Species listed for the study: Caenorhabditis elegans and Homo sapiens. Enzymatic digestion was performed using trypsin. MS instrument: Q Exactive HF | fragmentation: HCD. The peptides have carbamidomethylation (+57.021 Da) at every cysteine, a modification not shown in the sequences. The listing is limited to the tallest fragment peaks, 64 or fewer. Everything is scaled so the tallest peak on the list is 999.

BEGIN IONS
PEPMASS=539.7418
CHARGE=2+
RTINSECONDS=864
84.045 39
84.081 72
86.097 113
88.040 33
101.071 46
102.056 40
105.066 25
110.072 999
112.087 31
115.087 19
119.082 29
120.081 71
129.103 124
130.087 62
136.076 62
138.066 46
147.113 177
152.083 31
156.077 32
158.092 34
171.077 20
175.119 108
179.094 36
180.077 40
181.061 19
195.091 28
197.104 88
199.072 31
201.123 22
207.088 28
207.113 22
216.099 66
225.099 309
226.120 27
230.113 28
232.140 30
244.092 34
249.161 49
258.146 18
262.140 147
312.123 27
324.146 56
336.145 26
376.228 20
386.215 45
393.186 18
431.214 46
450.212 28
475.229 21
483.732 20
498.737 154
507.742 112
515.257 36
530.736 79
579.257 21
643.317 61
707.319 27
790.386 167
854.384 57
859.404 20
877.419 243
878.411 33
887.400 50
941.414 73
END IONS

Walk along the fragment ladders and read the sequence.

Precursor record: m/z 539.7418 | charge 2+ | neutral mass 1077.469 Da.

y series (read from the C-terminus; start 19.018, water plus a proton):
y1 175.119: +156.101 = R
y2 232.140: +57.021 = G
y4 450.212: +218.072 = maybe A + M(+15.99), or M + S; order not shown
y5 579.257: +129.045 = E
y6 707.319: +128.062 = Q
y7 854.384: +147.065 = F
y8 941.414: +87.030 = S
Gap between the last y ion and the whole peptide (MH+): 137.06 = H

What the steps support is HSFQE<218.072>GR; they leave the rest open.

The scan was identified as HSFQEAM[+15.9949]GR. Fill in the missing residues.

- AM[+15.9949]: calculated 218.073, observed 218.072
Calculated mass 1077.466 Da; observed 1077.469 Da.

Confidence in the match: confident
Explained peaks: Imm-E-H2O 84.045, Imm-Q 101.071, Imm-E 102.056, Imm-H 110.072, Imm-R-NH3 112.087, Imm-F 120.081, y1-NH3 158.092, y1 175.119, a2 197.104, b2-H2O 207.088, b2 225.099, y2 232.140, y4-CH4SO 386.215, y4 450.212, precursor-CH4SO^2+ 507.742, y5-CH4SO 515.257, precursor-H2O^2+ 530.736, y5 579.257, y6-CH4SO 643.317, y6 707.319, y7-CH4SO 790.386, y7 854.384, y8-CH4SO 877.419, y8 941.414